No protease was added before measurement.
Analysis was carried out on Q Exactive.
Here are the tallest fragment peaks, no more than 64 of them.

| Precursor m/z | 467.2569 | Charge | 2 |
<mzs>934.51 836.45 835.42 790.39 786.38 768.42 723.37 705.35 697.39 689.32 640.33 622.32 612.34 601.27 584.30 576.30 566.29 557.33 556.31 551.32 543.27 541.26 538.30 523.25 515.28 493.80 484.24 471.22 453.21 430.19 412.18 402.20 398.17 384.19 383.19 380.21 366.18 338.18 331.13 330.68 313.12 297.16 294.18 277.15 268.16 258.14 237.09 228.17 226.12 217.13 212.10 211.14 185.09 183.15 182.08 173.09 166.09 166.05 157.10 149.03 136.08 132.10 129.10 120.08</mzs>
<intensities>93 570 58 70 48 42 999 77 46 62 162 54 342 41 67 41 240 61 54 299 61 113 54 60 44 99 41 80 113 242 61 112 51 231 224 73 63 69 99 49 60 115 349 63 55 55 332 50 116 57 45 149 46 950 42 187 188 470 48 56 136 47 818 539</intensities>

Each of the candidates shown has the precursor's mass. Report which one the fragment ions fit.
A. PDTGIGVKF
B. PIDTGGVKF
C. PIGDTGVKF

It is C, PIGDTGVKF.

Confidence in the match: almost certain, 99%
Peak assignments:
166.09  y(1)+
294.18  y(2)+
551.32  y(5)+
723.37  y(7)+
836.45  y(8)+
211.14  b(2)+
268.16  b(3)+
383.19  b(4)+
484.24  b(5)+
541.26  b(6)+
640.33  b(7)+
768.42  b(8)+
277.15  y(2)-NH3+
705.35  y(7)-H2O+
523.25  b(6)-H2O+
622.32  b(7)-H2O+
183.15  a(2)+
612.34  a(7)+
129.10  int GV-CO
157.10  int GV
228.17  int VK
258.14  int TGV
331.13  int GDTG
120.08  F immonium
Probably mixed in: SPQASIIAM(+15.99)/2 at m/z 467.24, with y(1)+ 166.05, b(2)+ 185.09, y(2)+ 237.09, b(4)+ 384.19, b(5)+ 471.22, b(6)+ 584.30, b(7)+ 697.39